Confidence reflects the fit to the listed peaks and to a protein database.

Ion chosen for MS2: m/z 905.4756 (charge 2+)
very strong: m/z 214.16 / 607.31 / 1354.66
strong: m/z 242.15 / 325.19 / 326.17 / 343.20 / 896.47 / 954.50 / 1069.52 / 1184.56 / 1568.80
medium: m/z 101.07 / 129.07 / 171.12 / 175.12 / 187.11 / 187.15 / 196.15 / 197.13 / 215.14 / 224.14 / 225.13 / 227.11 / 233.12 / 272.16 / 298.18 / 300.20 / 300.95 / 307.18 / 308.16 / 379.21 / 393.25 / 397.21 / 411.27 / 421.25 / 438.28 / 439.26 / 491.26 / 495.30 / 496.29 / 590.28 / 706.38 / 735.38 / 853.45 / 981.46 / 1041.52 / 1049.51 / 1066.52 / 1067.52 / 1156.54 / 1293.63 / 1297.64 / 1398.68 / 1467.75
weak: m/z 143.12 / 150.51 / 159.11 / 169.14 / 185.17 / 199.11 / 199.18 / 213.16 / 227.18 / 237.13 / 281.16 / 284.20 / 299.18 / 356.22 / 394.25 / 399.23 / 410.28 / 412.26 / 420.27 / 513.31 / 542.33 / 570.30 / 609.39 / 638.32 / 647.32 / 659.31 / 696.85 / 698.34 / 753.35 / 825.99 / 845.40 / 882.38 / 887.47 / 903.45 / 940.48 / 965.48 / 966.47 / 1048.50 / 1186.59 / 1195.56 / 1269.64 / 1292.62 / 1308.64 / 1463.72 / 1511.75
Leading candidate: QITIGLDDTFVPMGFR
Posterior probability: 99%
Competing matches: none found
PTMs: none
Elemental formula: C82H128N20O24S
Monoisotopic mass: 1808.9131 Da
Intensity explained: 66%
Precursor neutral mass: 1808.937 Da
Order not shown by the fragments: Q1-I2, P12-M13, G14-F15
Peak assignments: {"y1": 175.12, "y3": 379.21, "y5": 607.31, "y6": 706.38, "y7": 853.45, "y8": 954.50, "y9": 1069.52, "y10": 1184.56, "y11": 1297.64, "y12": 1354.66, "y13": 1467.75, "y14": 1568.80, "b2": 242.15, "b3": 343.20, "b5": 513.31, "y5-NH3": 590.28, "b2-H2O": 224.14, "b2-NH3": 225.13, "b3-H2O": 325.19, "b3-NH3": 326.17, "b4-H2O": 438.28, "b4-NH3": 439.26, "b5-H2O": 495.30, "b5-NH3": 496.29, "b9-NH3": 940.48, "a1": 101.07, "a2": 214.16, "precursor-H2O²⁺": 896.47, "internal IG-CO": 143.12, "internal VP-CO": 169.14, "internal IG": 171.12, "internal IT-CO": 187.15, "internal VP": 197.13, "internal IT": 215.14, "internal TIG": 272.16, "internal IGL": 284.20, "internal IGLD": 399.23}

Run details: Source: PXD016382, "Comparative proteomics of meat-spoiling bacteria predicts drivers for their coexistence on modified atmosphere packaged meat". Sample details: material: bacterial cells; medium: meat simulation medium; time: exponential growth phase. Protein cleavage by trypsin. Run on Q Exactive HF-X, fragmented with HCD.